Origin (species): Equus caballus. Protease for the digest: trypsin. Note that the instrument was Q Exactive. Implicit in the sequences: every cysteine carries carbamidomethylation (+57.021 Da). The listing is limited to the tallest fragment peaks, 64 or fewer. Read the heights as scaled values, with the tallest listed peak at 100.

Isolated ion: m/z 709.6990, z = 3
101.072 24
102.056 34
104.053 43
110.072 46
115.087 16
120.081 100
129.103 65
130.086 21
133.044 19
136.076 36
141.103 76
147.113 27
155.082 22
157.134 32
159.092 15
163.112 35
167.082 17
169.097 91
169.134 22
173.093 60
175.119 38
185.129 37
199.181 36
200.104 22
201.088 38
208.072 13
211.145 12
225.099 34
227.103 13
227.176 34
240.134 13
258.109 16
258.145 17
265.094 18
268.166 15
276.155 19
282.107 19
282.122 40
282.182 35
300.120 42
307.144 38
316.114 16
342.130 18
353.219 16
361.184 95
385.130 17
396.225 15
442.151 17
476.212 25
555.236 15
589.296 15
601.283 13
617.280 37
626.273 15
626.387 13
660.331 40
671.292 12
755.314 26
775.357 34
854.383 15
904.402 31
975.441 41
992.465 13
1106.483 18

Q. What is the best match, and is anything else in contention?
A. ILLQGTPVAQMAEDAIDGER
Reliability: 99%

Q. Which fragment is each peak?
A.
175.119 y1 +R
361.184 y3 +GE
476.212 y4 +D
589.296 y5 +I
660.331 y6 +A
775.357 y7 +D
904.402 y8 +E
975.441 y9 +A
1106.483 y10 +M
227.176 b2 +IL
626.387 b6
199.181 a2
268.166 internal PVA
316.114 internal AED
396.225 internal PVAQ
101.072 imm Q
102.056 imm E
104.053 imm M

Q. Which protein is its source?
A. Complement C3 (C3, A0A9L0RG95), residues 1053 to 1072.

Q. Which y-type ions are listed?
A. y1, y3, y4, y5, y6, y7, y8, y9 and y10.